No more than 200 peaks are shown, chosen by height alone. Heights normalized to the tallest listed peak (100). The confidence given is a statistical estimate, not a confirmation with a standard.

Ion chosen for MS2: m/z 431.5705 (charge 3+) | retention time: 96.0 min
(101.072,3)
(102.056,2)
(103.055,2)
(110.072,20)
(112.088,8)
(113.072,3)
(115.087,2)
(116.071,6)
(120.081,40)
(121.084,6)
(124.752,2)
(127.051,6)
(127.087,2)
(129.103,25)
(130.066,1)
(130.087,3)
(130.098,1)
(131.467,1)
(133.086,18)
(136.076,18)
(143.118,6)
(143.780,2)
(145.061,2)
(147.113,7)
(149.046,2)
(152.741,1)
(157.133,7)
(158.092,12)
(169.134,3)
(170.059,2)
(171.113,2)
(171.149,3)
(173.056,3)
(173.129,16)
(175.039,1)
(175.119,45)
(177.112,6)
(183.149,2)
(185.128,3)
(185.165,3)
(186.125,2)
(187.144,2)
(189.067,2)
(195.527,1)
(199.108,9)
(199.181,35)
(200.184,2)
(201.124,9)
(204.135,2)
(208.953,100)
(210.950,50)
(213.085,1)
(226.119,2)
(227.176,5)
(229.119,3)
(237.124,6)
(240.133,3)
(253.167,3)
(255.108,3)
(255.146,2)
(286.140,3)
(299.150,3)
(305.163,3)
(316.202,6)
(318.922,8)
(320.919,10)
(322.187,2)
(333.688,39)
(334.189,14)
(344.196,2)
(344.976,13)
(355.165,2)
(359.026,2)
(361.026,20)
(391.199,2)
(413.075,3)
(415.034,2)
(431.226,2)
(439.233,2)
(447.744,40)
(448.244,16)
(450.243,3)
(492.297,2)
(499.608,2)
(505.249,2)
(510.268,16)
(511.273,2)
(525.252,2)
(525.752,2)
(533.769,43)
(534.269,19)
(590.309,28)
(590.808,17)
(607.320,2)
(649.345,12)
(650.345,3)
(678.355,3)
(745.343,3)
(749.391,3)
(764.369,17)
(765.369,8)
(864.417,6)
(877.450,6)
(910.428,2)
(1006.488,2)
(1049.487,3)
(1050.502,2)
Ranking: {"LLGDLDRSTFR": "firm"}
Precursor mass error: +0.9 ppm
Explained intensity: 50%
Order not shown by the fragments: G3-D4, S8-T9
What each peak is: 112.088: imm. R-17 | 120.081: imm. F | 121.084: imm. F M+1 | 143.118: internal-LG-28 | 145.061: internal-GD-28 | 158.092: y1-17 | 171.113: internal-LG | 173.056: internal-GD | 175.119: y1 | 199.181: a2 | 200.184: a2 M+1 | 201.124: internal-DL-28 | 227.176: b2 | 229.119: internal-DL | 286.140: internal-LGD | 305.163: y2-17 | 322.187: y2 | 333.688: y5^2 | 334.189: y5^2 M+1 | 391.199: y6^2 | 439.233: y7-17^2 | 447.744: y7^2 | 448.244: y7^2 M+1 | 510.268: y4 | 511.273: y4 M+1 | 525.252: y9-17^2 | 525.752: y9-17^2 M+1 | 533.769: y9^2 | 534.269: y9^2 M+1 | 590.309: y10^2 | 590.808: y10^2 M+1 | 649.345: y5-17 | 650.345: y5-17 M+1 | 764.369: y6-17 | 765.369: y6-17 M+1 | 877.450: y7-17

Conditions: Sample origin: Homo sapiens. Conditions of this sample: material: peripheral blood mononuclear cells; treatment: inflammatory stimulation; extract: cytoplasmic protein fraction; method: Q Exactive, shotgun LC-MS/MS. The digestion used trypsin. Fragmented by HCD.